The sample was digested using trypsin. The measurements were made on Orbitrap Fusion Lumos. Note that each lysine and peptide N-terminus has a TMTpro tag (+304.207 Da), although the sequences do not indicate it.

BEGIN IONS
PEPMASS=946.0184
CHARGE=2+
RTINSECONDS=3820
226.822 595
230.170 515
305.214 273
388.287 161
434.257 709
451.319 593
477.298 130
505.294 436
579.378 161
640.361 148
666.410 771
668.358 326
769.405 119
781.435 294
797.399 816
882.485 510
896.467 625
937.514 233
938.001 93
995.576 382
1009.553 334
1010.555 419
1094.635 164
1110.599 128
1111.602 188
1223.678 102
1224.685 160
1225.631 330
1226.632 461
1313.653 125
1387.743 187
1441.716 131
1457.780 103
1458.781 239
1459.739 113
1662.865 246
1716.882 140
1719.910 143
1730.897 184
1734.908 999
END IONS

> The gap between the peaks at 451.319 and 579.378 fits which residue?
The separation is 128.059, consistent with glutamine (Q) at residue mass 128.059.

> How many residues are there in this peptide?
A total of 11 residues.

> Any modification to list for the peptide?
No, none to report.

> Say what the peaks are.
451.319 y1, 579.378 y2, 666.410 y3, 781.435 y4, 882.485 y5, 995.576 y6, 1094.635 y7, 1223.678 y8, 1457.780 y10, 434.257 b1, 505.294 b2, 668.358 b3, 797.399 b4, 896.467 b5, 1009.553 b6, 1110.599 b7, 1225.631 b8, 477.298 a2, 640.361 a3, 769.405 a4, 305.214 tag ion, 1010.555 b6 M+1, 1226.632 b8 M+1

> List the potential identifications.
EAYEVLTDSQK - near certain, 99%

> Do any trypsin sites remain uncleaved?
None were missed.